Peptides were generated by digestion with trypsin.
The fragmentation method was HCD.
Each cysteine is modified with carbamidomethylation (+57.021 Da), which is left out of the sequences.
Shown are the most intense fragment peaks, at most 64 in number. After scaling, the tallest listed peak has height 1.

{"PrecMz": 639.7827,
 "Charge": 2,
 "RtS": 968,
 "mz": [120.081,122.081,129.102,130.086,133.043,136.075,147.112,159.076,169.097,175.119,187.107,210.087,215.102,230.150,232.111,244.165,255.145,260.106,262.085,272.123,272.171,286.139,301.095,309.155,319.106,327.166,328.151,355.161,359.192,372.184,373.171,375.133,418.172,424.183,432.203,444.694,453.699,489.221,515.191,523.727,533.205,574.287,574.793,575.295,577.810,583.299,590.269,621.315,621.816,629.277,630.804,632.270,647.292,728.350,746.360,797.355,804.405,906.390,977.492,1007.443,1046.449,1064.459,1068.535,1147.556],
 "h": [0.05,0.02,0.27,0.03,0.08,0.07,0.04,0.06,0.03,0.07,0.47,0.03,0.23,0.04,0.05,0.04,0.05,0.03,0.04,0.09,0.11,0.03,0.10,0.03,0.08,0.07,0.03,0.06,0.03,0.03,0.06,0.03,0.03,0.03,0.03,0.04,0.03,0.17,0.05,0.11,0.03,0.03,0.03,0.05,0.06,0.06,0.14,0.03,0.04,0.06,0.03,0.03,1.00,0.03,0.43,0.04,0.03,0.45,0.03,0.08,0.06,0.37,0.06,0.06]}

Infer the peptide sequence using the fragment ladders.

Since the precursor at m/z 639.7827 has charge 2+, its neutral mass is 1277.551 Da.

y ladder from the C-terminus, baseline water + proton = 19.018:
y1 175.119: +156.101 = R
y2 272.171: +97.052 = P
y3 432.203: +160.032 = C(+57.02)
y4 489.221: +57.018 = G
y5 590.269: +101.048 = T
y6 647.292: +57.023 = G
y7 746.360: +99.068 = V
y8 906.390: +160.030 = C(+57.02)
y9 1007.443: +101.053 = T
y10 1064.459: +57.016 = G
From the final y ion to the full peptide (MH+): 214.10 = possibly D + V

Starting from a proton (1.007), the b series reads from the N-terminus:
b2 215.102: +214.095 = possibly D + V
b3 272.123: +57.021 = G
b4 373.171: +101.048 = T
b5 533.205: +160.034 = C(+57.02)
b6 632.270: +99.065 = V

From these steps alone: <gap 214.095>GTCVGTGCPR.

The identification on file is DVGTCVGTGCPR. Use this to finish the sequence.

- DV: calculated 214.095, observed 214.095
Total: 1277.549 Da calculated, 1277.551 Da from the precursor.

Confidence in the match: 99%
Identified fragments: [(647.292, "y(6)+"), (187.107, "a(2)+"), (906.390, "y(8)+"), (746.360, "y(7)+"), (1064.459, "y(10)+"), (215.102, "b(2)+"), (489.221, "y(4)+"), (590.269, "y(5)+"), (272.171, "y(2)+"), (523.727, "y(10)-H2O++"), (301.095, "int. GTC-H2O"), (272.123, "b(3)+"), (319.106, "int. GTC"), (1007.443, "y(9)+"), (133.043, "immonium C(cam)"), (175.119, "y(1)+"), (1046.449, "y(10)-H2O+"), (373.171, "b(4)+"), (159.076, "int. GT"), (629.277, "y(6)-H2O+"), (355.161, "b(4)-H2O+"), (515.191, "b(5)-H2O+"), (232.111, "int. CV-CO"), (255.145, "y(2)-NH3+"), (444.694, "y(8)-H2O++"), (262.085, "int. TC"), (533.205, "b(5)+"), (728.350, "y(7)-H2O+"), (260.106, "int. CV"), (632.270, "b(6)+"), (418.172, "int. VGTC"), (453.699, "y(8)++"), (432.203, "y(3)+")]